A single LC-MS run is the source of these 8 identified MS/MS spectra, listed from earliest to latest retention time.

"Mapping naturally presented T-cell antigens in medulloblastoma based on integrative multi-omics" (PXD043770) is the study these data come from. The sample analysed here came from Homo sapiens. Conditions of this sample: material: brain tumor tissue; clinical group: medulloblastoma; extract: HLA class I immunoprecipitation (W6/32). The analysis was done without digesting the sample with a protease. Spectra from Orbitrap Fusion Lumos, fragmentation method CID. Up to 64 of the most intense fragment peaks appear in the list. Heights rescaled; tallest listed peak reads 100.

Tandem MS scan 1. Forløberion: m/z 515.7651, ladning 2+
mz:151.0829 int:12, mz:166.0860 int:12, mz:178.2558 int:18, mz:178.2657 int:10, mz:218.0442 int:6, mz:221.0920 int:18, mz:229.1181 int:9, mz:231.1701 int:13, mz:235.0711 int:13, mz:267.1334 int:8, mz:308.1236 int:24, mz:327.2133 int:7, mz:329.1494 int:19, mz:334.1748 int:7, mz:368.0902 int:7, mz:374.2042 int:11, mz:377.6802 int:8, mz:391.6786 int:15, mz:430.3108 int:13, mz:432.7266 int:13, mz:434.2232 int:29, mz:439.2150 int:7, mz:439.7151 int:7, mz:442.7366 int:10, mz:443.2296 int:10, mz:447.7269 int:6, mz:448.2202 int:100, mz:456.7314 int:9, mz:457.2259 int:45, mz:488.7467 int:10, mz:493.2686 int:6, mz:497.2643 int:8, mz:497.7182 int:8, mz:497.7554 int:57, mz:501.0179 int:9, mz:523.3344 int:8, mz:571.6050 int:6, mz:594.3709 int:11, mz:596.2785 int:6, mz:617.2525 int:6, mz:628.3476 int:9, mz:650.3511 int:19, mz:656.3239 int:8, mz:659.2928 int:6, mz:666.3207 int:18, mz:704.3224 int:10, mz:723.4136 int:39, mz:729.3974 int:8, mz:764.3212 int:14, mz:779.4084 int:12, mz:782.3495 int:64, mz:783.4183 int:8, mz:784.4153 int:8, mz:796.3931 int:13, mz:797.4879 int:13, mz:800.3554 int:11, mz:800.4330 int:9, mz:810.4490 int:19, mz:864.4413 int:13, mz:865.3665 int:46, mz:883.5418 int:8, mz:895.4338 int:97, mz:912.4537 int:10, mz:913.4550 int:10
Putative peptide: ETATM(+15.99)HILV - 99%
Calculated mass: 1029.5165 Da; Mass error: -0.8 ppm; Intensity explained: 35%; Cleavages seen: 5 of 8; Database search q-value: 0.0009; Residues the ladder does not order: E1-T2, M5-I7
Explained peaks: [(231.1701, "y2"), (628.3476, "y5"), (729.3974, "y6"), (800.4330, "y7"), (800.3554, "b7"), (457.2259, "b8 2+"), (782.3495, "b7-H2O"), (391.6786, "b7-H2O 2+"), (895.4338, "b8-H2O"), (448.2202, "b8-H2O 2+")]

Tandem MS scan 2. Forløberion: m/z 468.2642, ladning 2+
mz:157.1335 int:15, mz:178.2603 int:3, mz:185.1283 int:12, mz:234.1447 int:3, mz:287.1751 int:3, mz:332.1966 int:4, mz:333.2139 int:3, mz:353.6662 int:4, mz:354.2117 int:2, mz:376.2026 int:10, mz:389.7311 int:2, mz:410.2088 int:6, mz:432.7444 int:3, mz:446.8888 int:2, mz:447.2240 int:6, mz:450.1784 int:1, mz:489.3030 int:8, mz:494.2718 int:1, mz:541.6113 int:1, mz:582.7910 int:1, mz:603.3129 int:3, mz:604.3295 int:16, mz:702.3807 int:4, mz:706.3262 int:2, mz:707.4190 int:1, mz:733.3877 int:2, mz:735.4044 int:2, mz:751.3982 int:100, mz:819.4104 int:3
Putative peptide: ALFDGVVSK - 99%
Calculated mass: 934.5124 Da; Mass error: +1.6 ppm; Intensity explained: 85%; Cleavages seen: 6 of 8; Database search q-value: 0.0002; Residues the ladder does not order: G5-V6, S8-K9
Explained peaks: [(234.1447, "y2"), (333.2139, "y3"), (489.3030, "y5"), (604.3295, "y6"), (751.3982, "y7"), (376.2026, "y7 2+"), (432.7444, "y8 2+"), (185.1283, "b2"), (332.1966, "b3"), (447.2240, "b4"), (603.3129, "b6"), (702.3807, "b7"), (733.3877, "y7-H2O"), (157.1335, "a2")]

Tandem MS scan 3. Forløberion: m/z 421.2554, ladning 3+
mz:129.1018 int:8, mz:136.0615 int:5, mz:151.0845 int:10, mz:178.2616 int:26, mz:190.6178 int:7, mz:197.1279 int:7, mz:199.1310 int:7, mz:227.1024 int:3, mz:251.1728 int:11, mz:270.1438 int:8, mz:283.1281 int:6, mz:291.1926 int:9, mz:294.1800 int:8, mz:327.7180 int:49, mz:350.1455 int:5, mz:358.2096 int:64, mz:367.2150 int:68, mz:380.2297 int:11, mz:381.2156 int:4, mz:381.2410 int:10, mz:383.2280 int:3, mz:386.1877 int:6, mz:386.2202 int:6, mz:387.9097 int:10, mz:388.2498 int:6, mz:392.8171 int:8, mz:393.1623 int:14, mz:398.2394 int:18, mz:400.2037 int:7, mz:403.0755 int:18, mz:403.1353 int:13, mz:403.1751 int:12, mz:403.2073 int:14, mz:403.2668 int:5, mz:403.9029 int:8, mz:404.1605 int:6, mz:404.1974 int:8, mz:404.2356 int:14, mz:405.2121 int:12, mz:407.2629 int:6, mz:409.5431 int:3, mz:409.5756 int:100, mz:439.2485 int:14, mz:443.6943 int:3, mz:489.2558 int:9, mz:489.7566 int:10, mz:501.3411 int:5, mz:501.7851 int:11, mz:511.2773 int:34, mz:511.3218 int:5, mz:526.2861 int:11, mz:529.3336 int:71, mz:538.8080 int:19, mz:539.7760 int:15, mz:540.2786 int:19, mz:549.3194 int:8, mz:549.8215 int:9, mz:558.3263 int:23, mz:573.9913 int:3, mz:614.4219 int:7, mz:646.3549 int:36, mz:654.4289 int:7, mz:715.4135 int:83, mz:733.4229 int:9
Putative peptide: KISSLPTQLFK - 90%
Calculated mass: 1260.7442 Da; Mass error: +0.2 ppm; Intensity explained: 38%; Cleavages seen: 4 of 10; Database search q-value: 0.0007; Residues the ladder does not order: K1-L5, P6-Q8
Explained peaks: [(294.1800, "y2"), (407.2629, "y3"), (733.4229, "y6"), (367.2150, "y6 2+"), (529.3336, "b5"), (558.3263, "b10 2+"), (129.1018, "y1-H2O"), (715.4135, "y6-H2O"), (358.2096, "y6-H2O 2+"), (501.7851, "y9-H2O 2+"), (398.2394, "b4-H2O"), (511.3218, "b5-H2O"), (549.3194, "b10-H2O 2+"), (501.3411, "a5"), (549.8215, "b10-H2O 2+ M+1")]

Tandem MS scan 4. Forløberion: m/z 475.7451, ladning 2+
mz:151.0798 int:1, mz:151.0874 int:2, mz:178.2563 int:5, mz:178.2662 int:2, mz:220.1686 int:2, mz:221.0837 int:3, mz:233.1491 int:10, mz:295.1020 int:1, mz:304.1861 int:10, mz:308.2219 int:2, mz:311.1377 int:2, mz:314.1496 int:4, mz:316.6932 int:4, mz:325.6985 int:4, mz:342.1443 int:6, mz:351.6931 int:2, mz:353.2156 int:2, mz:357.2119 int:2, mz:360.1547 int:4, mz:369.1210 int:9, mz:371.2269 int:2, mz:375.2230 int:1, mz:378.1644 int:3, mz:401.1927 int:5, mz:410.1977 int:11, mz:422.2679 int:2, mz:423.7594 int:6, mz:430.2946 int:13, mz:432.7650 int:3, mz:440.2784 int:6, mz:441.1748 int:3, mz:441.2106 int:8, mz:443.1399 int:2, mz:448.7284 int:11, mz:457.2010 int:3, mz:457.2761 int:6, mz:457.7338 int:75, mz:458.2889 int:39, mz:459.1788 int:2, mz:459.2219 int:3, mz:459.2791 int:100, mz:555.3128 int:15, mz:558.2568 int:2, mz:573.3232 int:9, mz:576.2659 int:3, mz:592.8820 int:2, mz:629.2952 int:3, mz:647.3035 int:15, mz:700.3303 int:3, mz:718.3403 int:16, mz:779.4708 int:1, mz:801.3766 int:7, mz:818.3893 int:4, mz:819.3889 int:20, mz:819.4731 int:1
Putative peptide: ETFPTAATL - 99%
Calculated mass: 949.4757 Da; Mass error: -0.0 ppm; Intensity explained: 26%; Cleavages seen: 5 of 8; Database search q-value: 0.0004; Residues the ladder does not order: E1-F3, P4-T5
Explained peaks: [(233.1491, "y2"), (304.1861, "y3"), (375.2230, "y4"), (573.3232, "y6"), (378.1644, "b3"), (576.2659, "b5"), (647.3035, "b6"), (718.3403, "b7"), (819.3889, "b8"), (357.2119, "y4-H2O"), (555.3128, "y6-H2O"), (360.1547, "b3-H2O"), (558.2568, "b5-H2O"), (629.2952, "b6-H2O"), (700.3303, "b7-H2O"), (801.3766, "b8-H2O")]

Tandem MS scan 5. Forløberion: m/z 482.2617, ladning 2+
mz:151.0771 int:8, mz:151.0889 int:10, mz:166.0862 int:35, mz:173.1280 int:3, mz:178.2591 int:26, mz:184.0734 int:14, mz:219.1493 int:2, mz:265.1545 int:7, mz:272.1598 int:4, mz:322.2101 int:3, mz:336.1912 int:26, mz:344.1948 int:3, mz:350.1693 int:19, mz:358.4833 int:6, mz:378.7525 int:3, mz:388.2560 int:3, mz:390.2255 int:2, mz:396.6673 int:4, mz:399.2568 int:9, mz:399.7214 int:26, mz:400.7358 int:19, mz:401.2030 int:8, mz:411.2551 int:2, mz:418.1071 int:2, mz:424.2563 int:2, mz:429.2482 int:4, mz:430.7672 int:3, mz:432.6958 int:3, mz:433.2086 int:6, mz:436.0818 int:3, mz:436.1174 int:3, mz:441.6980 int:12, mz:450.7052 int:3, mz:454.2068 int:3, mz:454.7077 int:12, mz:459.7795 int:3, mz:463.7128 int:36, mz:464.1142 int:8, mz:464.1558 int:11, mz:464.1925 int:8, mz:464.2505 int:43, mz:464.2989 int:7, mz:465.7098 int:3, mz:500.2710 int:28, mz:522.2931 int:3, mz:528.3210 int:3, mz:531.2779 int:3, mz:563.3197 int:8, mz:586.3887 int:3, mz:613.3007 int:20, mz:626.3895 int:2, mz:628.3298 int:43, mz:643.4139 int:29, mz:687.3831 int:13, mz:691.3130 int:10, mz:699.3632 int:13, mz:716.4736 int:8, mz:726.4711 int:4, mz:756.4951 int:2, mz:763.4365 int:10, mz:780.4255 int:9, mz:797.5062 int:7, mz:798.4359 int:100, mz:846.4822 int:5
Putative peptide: ISAEVQAVF - 99%
Calculated mass: 962.5073 Da; Mass error: +1.6 ppm; Intensity explained: 44%; Cleavages seen: 6 of 8; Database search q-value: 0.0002; Residues the ladder does not order: I1-A3
Explained peaks: [(166.0862, "y1"), (265.1545, "y2"), (336.1912, "y3"), (464.2505, "y4"), (563.3197, "y5"), (272.1598, "b3"), (401.2030, "b4"), (500.2710, "b5"), (628.3298, "b6"), (699.3632, "b7"), (798.4359, "b8"), (780.4255, "b8-H2O"), (173.1280, "a2")]

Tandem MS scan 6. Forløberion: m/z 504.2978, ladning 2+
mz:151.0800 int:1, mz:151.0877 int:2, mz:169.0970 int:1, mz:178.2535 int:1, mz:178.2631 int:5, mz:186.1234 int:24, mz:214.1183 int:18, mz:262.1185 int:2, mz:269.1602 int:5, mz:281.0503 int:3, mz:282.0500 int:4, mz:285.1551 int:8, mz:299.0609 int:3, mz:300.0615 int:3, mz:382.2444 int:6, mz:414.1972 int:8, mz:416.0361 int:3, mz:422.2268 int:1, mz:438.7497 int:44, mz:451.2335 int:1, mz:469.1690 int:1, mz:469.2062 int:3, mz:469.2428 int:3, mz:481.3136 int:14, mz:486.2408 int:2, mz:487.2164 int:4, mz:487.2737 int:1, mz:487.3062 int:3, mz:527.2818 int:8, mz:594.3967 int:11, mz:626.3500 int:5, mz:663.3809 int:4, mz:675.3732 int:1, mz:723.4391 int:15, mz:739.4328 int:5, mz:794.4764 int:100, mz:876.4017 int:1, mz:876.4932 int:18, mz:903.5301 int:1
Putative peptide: NVAEIVIHI - 99%
Calculated mass: 1006.5811 Da; Mass error: -0.1 ppm; Intensity explained: 84%; Cleavages seen: 7 of 8; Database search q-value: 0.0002; Residues the ladder does not order: N1-V2
Explained peaks: [(269.1602, "y2"), (382.2444, "y3"), (481.3136, "y4"), (594.3967, "y5"), (723.4391, "y6"), (794.4764, "y7"), (214.1183, "b2"), (285.1551, "b3"), (414.1972, "b4"), (527.2818, "b5"), (626.3500, "b6"), (739.4328, "b7"), (876.4932, "b8"), (438.7497, "b8 2+"), (186.1234, "a2")]

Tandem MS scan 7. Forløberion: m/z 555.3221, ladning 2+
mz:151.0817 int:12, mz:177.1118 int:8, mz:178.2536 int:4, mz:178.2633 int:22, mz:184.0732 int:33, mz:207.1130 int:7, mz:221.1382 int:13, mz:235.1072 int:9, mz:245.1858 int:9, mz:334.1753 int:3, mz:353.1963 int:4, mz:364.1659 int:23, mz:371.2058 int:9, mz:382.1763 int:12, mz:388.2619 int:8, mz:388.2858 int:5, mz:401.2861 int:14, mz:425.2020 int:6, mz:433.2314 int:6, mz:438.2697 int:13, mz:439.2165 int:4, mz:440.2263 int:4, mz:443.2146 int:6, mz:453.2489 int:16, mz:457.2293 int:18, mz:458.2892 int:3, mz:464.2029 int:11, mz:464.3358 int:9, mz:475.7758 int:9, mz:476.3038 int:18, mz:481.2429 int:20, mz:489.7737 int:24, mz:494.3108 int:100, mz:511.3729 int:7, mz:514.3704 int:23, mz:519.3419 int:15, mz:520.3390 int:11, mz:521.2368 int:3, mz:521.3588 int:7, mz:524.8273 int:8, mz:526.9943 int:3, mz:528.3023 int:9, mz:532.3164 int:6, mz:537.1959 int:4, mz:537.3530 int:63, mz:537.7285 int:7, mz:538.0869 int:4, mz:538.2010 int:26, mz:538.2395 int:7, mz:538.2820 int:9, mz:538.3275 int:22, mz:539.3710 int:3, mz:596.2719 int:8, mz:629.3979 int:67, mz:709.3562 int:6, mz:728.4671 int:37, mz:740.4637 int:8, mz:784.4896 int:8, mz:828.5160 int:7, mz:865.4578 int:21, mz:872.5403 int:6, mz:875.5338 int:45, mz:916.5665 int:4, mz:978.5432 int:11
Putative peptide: FSFVDLRLL - 99%
Calculated mass: 1108.6281 Da; Mass error: +1.4 ppm; Intensity explained: 40%; Cleavages seen: 7 of 8; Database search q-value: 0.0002; Residues the ladder does not order: F1-S2
Explained peaks: [(245.1858, "y2"), (401.2861, "y3"), (514.3704, "y4"), (629.3979, "y5"), (728.4671, "y6"), (875.5338, "y7"), (438.2697, "y7 2+"), (235.1072, "b2"), (382.1763, "b3"), (481.2429, "b4"), (596.2719, "b5"), (709.3562, "b6"), (865.4578, "b7"), (433.2314, "b7 2+"), (978.5432, "b8"), (489.7737, "b8 2+"), (364.1659, "b3-H2O"), (207.1130, "a2"), (453.2489, "a4"), (334.1753, "int. SFV")]

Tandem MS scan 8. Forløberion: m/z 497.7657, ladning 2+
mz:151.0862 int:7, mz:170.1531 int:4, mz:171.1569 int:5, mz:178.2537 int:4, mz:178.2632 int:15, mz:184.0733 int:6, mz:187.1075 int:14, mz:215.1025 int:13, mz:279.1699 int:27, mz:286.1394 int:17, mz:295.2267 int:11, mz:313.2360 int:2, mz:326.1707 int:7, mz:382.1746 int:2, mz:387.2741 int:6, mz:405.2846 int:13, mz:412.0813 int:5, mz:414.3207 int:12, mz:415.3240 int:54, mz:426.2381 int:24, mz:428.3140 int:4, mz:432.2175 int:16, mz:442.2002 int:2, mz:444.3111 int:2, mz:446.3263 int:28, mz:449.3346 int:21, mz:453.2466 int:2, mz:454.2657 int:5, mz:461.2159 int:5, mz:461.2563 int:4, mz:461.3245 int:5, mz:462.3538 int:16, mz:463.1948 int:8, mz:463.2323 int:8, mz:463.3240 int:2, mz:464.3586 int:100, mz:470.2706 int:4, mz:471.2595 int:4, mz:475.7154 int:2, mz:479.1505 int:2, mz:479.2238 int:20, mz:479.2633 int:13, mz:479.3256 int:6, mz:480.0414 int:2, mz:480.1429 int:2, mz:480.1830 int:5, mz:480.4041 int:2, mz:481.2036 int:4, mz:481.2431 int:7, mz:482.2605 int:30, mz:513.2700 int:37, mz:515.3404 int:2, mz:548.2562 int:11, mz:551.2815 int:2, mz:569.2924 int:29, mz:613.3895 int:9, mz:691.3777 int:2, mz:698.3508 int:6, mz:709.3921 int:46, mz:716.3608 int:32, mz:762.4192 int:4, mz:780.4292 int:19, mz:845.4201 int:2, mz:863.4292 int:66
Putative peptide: DVAPVSFFL - 99%
Calculated mass: 993.5171 Da; Mass error: -0.3 ppm; Intensity explained: 46%; Cleavages seen: 6 of 8; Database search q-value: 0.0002; Residues the ladder does not order: D1-V2, P4-V5
Explained peaks: [(279.1699, "y2"), (426.2381, "y3"), (513.2700, "y4"), (709.3921, "y6"), (780.4292, "y7"), (215.1025, "b2"), (286.1394, "b3"), (482.2605, "b5"), (569.2924, "b6"), (716.3608, "b7"), (863.4292, "b8"), (691.3777, "y6-H2O"), (762.4192, "y7-H2O"), (551.2815, "b6-H2O"), (698.3508, "b7-H2O"), (845.4201, "b8-H2O"), (187.1075, "a2"), (454.2657, "a5"), (382.1746, "int. SFF"), (481.2431, "int. VSFF")]